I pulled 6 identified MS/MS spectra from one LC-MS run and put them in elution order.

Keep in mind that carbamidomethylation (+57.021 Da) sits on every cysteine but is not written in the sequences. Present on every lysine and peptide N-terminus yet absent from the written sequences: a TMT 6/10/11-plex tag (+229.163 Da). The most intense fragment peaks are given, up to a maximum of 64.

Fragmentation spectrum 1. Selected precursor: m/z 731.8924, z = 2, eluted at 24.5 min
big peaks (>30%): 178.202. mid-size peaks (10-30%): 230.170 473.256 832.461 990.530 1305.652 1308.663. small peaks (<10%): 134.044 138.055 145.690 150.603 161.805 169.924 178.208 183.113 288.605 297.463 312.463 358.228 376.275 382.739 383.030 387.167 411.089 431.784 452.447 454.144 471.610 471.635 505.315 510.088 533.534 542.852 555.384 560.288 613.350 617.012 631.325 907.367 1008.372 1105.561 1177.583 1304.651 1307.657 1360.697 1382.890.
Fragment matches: 376.275: y1 +K | 505.315: y2 +E | 832.461: y5 +PTE | 990.530: y7 +SA | 1105.561: y8 +D | 358.228: b1 +Q | 473.256: b2 +D | 560.288: b3 +S | 631.325: b4 +A | 230.170: intact tag
Peptide call: QDSAPTEEK (prob. 99%)
Modifications: only the fixed ones; Elemental formula: C56[13C]8H105N13[15N]2O23; Calculated monoisotopic mass: 1461.7717 Da; Cleavages seen: 6 of 8; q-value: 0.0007

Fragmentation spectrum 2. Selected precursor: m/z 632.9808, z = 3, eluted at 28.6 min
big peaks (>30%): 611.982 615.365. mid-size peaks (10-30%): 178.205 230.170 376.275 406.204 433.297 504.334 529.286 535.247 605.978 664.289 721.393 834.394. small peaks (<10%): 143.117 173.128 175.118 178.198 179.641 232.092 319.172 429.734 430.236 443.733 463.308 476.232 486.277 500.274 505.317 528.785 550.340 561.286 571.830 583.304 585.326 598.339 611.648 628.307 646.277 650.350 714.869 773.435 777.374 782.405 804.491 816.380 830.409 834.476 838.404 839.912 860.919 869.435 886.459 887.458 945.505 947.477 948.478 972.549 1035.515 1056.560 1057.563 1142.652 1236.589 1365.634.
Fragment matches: 175.118: y1 +R | 319.172: y3 +GS | 406.204: y4 +S | 535.247: y5 +E | 664.289: y6 +E | 777.374: y7 +L | 834.394: y8 +G | 947.477: y9 +L | 646.277: y6-18 | 816.380: y8-18 | 886.459: b7-64 | 1056.560: b9-64 | 611.648: prec-64^3 | 230.170: intact tag | 948.478: y9+i | 1057.563: b9-64+i
Peptide call: RM[Oxidation]EGSGSLGLEESGSR (prob. 99%)
Modifications: oxidation on M2; Elemental formula: C72[13C]4H130N23[15N]O30S; Calculated monoisotopic mass: 1895.9210 Da; Cleavages seen: 8 of 15; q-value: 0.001

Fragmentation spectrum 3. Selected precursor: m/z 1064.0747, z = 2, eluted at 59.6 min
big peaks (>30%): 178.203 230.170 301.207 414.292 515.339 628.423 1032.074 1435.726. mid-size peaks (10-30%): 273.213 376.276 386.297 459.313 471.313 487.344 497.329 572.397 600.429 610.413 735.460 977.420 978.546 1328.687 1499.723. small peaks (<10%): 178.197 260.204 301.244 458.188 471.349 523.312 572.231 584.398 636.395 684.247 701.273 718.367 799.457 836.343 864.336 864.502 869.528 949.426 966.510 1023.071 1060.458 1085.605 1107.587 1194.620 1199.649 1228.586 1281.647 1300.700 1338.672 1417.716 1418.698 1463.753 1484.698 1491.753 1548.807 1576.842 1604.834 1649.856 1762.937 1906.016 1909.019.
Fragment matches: 376.276: y1 +K | 523.312: y2 +M[Oxidation] | 636.395: y3 +I | 799.457: y4 +Y | 1499.723: y11 | 301.207: b1 +A | 414.292: b2 +L | 515.339: b3 +T | 628.423: b4 +L | 869.528: b7 +PGS | 1085.605: b9 +SE | 1199.649: b10 +N | 1328.687: b11 +E | 1491.753: b12 +Y | 1604.834: b13 +I | 459.313: y2-64 | 572.397: y3-64 | 735.460: y4-64 | 864.502: y5-64 | 978.546: y6-64 | 1107.587: y7-64 | 1194.620: y8-64 | 1281.647: y9-64 | 1338.672: y10-64 | 1435.726: y11-64 | 1548.807: y12-64 | 1649.856: y13-64 | 1762.937: y14-64 | 497.329: b3-18 | 610.413: b4-18 | 273.213: a1 | 386.297: a2 | 487.344: a3 | 600.429: a4 | 1300.700: a11 | 1463.753: a12 | 1576.842: a13 | 1032.074: prec-64^2 | 458.188: internal-PGSSE | 572.231: internal-PGSSEN | 230.170: intact tag
Peptide call: ALTLPGSSENEYIM[Oxidation]K (prob. 99%)
Modifications: oxidation on M14; Elemental formula: C88[13C]8H157N19[15N]2O30S; Calculated monoisotopic mass: 2126.1335 Da; Cleavages seen: 11 of 14; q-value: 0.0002

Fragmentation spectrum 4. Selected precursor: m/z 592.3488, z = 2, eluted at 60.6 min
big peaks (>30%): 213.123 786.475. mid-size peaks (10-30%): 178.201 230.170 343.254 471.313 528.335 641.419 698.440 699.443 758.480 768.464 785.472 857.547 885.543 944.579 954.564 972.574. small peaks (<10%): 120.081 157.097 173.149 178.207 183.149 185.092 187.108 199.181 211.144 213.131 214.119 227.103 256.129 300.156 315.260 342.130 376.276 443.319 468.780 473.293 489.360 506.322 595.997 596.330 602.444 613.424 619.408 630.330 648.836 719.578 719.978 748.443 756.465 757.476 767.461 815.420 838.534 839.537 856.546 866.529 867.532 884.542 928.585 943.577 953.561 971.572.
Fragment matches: 213.123: y2 +PP | 300.156: y3 +S | 343.254: b1 +L | 471.313: b2 +Q | 528.335: b3 +G | 641.419: b4 +L | 698.440: b5 +G | 785.472: b6 +S | 884.542: b7 +V | 971.572: b8 +S | 767.461: b6-18 | 866.529: b7-18 | 953.561: b8-18 | 315.260: a1 | 443.319: a2 | 613.424: a4 | 757.476: a6 | 856.546: a7 | 943.577: a8 | 157.097: internal-SP-28 | 185.092: internal-SP | 187.108: internal-SV | 230.170: intact tag
Peptide call: LQGLGSVSPP (prob. 99%)
Modifications: only the fixed ones; Elemental formula: C50[13C]4H91N12[15N]O16; Calculated monoisotopic mass: 1182.6811 Da; Cleavages seen: 8 of 9; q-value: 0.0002

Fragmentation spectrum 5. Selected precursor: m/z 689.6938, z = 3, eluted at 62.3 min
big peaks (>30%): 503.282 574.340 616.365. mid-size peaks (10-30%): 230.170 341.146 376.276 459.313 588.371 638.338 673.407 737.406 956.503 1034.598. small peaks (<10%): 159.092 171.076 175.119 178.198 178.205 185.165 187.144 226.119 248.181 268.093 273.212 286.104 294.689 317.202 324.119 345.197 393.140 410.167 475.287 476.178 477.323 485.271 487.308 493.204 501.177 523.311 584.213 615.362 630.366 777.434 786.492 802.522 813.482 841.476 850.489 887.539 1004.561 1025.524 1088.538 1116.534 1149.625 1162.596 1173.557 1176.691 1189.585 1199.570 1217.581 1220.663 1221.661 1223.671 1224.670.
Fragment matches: 376.276: y1 +K | 523.311: y2 +M[Oxidation] | 638.338: y3 +D | 737.406: y4 +V | 850.489: y5 +L | 317.202: b1 +S | 503.282: b2 +W | 616.365: b3 +L | 841.476: b5 +PQ | 956.503: b6 +D | 1116.534: b7 +C | 1217.581: b8 +T | 459.313: y2-64 | 574.340: y3-64 | 673.407: y4-64 | 786.492: y5-64 | 887.539: y6-64 | 1162.596: y8-64 | 485.271: b2-18 | 1199.570: b8-18 | 475.287: a2 | 588.371: a3 | 813.482: a5 | 1088.538: a7 | 1189.585: a8 | 226.119: internal-PQ | 341.146: internal-PQD | 501.177: internal-PQDC | 159.092: W immonium | 230.170: intact tag
Peptide call: SWLPQDCTLVDM[Oxidation]K (prob. 99%)
Modifications: oxidation on M12; Elemental formula: C85[13C]8H149N19[15N]2O27S2; Calculated monoisotopic mass: 2066.0582 Da; Cleavages seen: 11 of 12; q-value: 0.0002

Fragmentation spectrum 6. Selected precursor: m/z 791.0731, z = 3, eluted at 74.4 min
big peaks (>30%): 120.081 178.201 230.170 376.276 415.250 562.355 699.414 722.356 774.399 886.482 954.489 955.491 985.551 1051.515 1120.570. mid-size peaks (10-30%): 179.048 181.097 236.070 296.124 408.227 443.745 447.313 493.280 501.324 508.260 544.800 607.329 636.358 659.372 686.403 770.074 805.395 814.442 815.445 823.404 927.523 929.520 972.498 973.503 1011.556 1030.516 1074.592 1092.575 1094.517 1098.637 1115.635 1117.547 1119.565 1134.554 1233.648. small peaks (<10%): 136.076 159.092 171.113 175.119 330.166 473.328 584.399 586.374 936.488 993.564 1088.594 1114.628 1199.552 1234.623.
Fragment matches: 376.276: y1 +K | 562.355: y2 +W | 699.414: y3 +H | 814.442: y4 +D | 927.523: y5 +L | 1074.592: y6 +F | 508.260: b2 +YD | 607.329: b3 +V | 722.356: b4 +D | 823.404: b5 +T | 936.488: b6 +L | 1051.515: b7 +D | 805.395: b5-18 | 1134.554: b8-64 | 330.166: internal-DTL | 120.081: F immonium | 136.076: Y immonium | 159.092: W immonium | 230.170: intact tag
Peptide call: YDVDTLDM[Oxidation]VFLDHWK (prob. 99%)
Modifications: oxidation on M8; Elemental formula: C104[13C]8H165N21[15N]2O31S; Calculated monoisotopic mass: 2370.1972 Da; Cleavages seen: 12 of 14; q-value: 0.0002

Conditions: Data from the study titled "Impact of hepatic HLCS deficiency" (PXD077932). The sample under study is from Mus musculus. Sample details: run type: fraction series; material: liver; genotype: Hlcs floxed; time: 24 h fasted; tmt mix: eGFP-injected control and iCre-injected Hlcs liver knockout; fraction: 6. Digestion of the proteins employed trypsin. The measurements used Orbitrap Fusion Lumos as the mass spectrometer and HCD for fragmentation.